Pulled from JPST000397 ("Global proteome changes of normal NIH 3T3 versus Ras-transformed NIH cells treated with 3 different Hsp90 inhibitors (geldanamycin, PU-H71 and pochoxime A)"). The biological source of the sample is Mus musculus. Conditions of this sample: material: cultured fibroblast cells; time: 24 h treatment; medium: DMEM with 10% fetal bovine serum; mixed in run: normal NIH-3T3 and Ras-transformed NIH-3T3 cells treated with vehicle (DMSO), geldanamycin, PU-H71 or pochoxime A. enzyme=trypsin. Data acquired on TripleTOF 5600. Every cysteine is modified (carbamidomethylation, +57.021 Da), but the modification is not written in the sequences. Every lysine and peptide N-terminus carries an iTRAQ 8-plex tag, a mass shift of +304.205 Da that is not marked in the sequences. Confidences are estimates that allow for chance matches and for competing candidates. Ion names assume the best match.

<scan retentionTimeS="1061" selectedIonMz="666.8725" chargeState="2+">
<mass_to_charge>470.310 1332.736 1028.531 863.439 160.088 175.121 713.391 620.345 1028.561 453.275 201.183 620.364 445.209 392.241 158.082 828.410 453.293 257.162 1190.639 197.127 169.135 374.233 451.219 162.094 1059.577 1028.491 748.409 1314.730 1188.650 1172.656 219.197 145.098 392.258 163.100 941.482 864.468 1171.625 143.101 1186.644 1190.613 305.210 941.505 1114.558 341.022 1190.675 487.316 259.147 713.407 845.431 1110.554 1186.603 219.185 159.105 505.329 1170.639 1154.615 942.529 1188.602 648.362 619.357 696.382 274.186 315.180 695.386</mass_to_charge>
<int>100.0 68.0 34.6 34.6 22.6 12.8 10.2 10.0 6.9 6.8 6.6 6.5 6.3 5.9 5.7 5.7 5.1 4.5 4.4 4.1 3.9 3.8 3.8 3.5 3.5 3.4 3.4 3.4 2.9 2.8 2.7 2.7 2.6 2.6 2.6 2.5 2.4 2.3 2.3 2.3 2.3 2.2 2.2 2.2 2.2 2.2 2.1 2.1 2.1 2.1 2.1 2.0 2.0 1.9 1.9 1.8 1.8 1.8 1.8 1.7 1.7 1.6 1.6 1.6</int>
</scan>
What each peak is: y1 = 175.12, y2 = 274.19, y4 = 470.31, y6 = 713.39, y7 = 828.41, y8 = 941.51, b1 = 392.24, b2 = 505.33, b3 = 620.36, b4 = 748.41, b5 = 863.44, b7 = 1059.58, y2-NH3 = 257.16, y4-NH3 = 453.28, y6-H2O = 695.39, b2-H2O = 487.32, b5-H2O = 845.43, prec = 1332.74, int PV-CO = 169.14, int PV = 197.13, cleaved tag = 305.21
Candidate sequences: {"SLDQDPVVR": "very high, 99%"}
PTMs: only the fixed ones
Precursor error: -3.6 ppm
Bond coverage: 7 of 8
Protein: Heat shock protein 105 kDa (Hsph1, Q61699)
Species: Mus musculus
Neutral mass: 1331.730 Da
Residues whose order the peaks leave open: P6-V7